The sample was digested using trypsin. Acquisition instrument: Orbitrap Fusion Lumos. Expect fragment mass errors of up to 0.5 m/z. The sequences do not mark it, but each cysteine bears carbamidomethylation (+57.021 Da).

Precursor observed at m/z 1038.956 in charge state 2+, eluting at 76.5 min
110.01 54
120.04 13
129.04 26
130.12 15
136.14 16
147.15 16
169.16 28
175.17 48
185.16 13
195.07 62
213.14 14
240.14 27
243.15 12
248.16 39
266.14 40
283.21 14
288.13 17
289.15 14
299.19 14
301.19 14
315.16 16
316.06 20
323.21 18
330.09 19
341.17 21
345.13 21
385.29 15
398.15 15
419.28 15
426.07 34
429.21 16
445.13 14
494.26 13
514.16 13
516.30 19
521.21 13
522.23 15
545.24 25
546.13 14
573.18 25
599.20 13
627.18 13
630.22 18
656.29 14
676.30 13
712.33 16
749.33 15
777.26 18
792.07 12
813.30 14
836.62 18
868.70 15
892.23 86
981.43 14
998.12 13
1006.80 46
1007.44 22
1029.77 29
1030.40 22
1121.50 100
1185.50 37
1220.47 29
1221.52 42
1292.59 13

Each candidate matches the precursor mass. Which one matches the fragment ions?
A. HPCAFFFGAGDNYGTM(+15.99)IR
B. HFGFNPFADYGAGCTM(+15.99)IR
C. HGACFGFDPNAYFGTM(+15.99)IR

Answer: C
Series b and y, matched ions: 3 for A, 5 for B and 11 for C.

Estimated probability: 99%
Assignments: imm F (120.04) | imm Y (136.14) | y1 (175.17) | b2 (195.07) | b3-18 (248.16) | b3 (266.14) | y2 (288.13) | a4 (398.15) | b4 (426.07) | a5 (545.24) | b5 (573.18) | b6 (630.22) | a7 (749.33) | b7 (777.26) | b8 (892.23) | precursor-18^2+ (1029.77) | y10 (1185.50)